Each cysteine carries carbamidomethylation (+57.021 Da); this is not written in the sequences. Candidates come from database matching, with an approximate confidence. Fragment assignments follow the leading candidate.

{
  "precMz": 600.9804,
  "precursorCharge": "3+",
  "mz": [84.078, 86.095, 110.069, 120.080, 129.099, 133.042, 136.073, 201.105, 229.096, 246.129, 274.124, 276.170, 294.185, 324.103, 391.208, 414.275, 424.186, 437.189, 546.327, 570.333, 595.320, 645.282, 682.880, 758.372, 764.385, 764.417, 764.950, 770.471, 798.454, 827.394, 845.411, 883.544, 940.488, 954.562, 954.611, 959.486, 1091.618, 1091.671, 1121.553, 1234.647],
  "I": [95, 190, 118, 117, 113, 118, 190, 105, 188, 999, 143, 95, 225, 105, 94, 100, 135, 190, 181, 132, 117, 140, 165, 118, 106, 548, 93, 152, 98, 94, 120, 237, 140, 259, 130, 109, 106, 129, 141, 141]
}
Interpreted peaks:
mz,ion
294.185,y2
570.333,y4
883.544,y7
954.562,y8
1091.618,y9
546.327,y9(2+)
682.880,y11(2+)
764.417,y12(2+)
274.124,b2
437.189,b3
424.186,b6(2+)
133.042,a1
246.129,a2
324.103,internal-YC
86.095,L/I immonium
110.069,H immonium
120.080,F immonium
Best candidate: CIYCIHALSLYLFK, 0.99
Chemical formula: C85H129N19O20S2
Monoisotopic mass: 1799.9103 Da
Explained intensity: 59%
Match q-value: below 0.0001
Protein match: Ras GTPase-activating-like protein IQGAP1 (IQGAP1, P46940)
Protein positions: 148-161
Taxon: Homo sapiens
Stretches of unproven order: C1-I2, C4-I5, L8-L10, Y11-L12, F13-K14

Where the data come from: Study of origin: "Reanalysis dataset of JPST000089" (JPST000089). The biological material was derived from Homo sapiens. Sample conditions: strain: TIG-120; material: dermal fibroblast cells. Proteins were subjected to digestion with trypsin. The spectra were recorded on TripleTOF 5600.